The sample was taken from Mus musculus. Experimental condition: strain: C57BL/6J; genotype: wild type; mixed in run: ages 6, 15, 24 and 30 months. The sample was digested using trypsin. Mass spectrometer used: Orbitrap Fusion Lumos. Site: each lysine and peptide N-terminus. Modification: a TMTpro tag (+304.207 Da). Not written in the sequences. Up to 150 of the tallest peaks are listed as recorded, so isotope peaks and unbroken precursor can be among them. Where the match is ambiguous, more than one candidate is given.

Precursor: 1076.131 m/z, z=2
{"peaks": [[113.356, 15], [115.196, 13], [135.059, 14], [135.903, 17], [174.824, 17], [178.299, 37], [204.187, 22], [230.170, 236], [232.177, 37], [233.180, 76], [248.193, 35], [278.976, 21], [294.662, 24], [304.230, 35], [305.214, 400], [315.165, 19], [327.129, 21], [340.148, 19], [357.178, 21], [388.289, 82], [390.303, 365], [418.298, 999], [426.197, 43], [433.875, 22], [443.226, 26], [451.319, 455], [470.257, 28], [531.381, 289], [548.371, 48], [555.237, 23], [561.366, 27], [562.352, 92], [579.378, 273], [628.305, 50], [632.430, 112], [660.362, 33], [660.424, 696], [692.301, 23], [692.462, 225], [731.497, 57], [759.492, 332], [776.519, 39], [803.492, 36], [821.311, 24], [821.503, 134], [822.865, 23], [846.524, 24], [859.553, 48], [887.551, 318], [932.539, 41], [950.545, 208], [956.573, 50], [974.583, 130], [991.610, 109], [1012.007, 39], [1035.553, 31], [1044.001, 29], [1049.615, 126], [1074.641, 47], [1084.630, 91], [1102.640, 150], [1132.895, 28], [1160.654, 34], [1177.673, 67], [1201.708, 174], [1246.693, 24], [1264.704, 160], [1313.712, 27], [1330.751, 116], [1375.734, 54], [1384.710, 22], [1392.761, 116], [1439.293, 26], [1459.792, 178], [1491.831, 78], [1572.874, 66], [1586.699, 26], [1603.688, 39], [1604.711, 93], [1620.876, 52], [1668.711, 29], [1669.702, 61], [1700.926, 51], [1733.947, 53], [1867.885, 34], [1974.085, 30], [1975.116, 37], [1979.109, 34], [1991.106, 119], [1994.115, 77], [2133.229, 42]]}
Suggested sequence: LLEVQSQVEELQK - confident, 99%
Modifications: only the fixed ones | Matched intensity: 78% | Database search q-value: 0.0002 | Protein: Protein Hook homolog 3 (Hook3, Q8BUK6) | Protein positions: 517-529 | Species: Mus musculus | Precursor neutral mass: 2150.247 Da
Ions assigned: cleaved tag (305.214); int. VQS (315.165); int. EVQ (357.178); a(1) (390.303); b(1) (418.298); int. VQSQ (443.226); y(1) (451.319); int. LEVQ (470.257); b(2) (531.381); y(2)-18 (561.366); y(2)-17 (562.352); y(2) (579.378); a(3) (632.430); b(3) (660.424); y(3) (692.462); a(4) (731.497); b(4) (759.492); y(4)-18 (803.492); y(4) (821.503); a(5) (859.553); b(5) (887.551); y(5)-18 (932.539); y(5) (950.545); b(6)-18 (956.573); b(6) (974.583); y(6) (1049.615); a(7) (1074.641); b(7)-18 (1084.630); b(7) (1102.640); y(7)-17 (1160.654); y(7) (1177.673); b(8) (1201.708); y(8)-18 (1246.693); y(8) (1264.704); b(9) (1330.751); y(9)-17 (1375.734); y(9) (1392.761); b(10) (1459.792); y(10) (1491.831); b(11) (1572.874); y(11) (1620.876); b(12) (1700.926); y(12) (1733.947)